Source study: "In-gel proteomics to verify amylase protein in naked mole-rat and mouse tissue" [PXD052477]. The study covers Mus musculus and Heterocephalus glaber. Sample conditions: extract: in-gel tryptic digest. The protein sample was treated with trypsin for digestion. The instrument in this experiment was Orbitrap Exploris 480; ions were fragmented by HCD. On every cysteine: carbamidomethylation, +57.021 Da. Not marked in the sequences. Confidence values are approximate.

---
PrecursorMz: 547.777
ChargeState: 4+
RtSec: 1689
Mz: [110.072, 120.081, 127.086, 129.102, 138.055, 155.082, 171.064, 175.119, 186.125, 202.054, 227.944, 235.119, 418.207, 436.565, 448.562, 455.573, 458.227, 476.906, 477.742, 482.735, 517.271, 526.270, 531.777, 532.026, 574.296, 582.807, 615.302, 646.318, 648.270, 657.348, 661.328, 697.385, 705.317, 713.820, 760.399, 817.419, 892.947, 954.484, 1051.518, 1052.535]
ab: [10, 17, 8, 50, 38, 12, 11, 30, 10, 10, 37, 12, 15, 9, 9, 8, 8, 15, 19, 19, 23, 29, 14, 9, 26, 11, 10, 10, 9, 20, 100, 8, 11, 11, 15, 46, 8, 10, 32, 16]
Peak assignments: y(1) (175.119), y(3) (418.207), y(4) (517.271), y(5) (574.296), y(6) (661.328), y(7) (760.399), y(8) (817.419), y(9) (954.484), y(9)++ (477.742), y(10) (1051.518), y(10)++ (526.270), y(11)++ (582.807), y(13)++ (697.385), y(16)++ (892.947), y(18)+++ (657.348), b(6) (648.270), b(13)+++ (476.906), b(2)-CH4SO (155.082), precursor-CH4SO++++ (531.777), internal GK (186.125), internal PH (235.119), imm(H) (110.072), imm(F) (120.081), precursor-CH4SO++++ iso1 (532.026)
Call: AM(ox)GKEDFTKIPHGVSGVQDR
Estimated confidence: 99%
Other candidates: none in contention
PTMs: oxidation on M2; Formula: C93H150N28O31S; Theoretical neutral mass: 2187.0743 Da; Observed mass: 2187.079 Da; Residues the ladder does not order: A1-M2, G3-K4, E5-D6, T8-K9, Q18-D19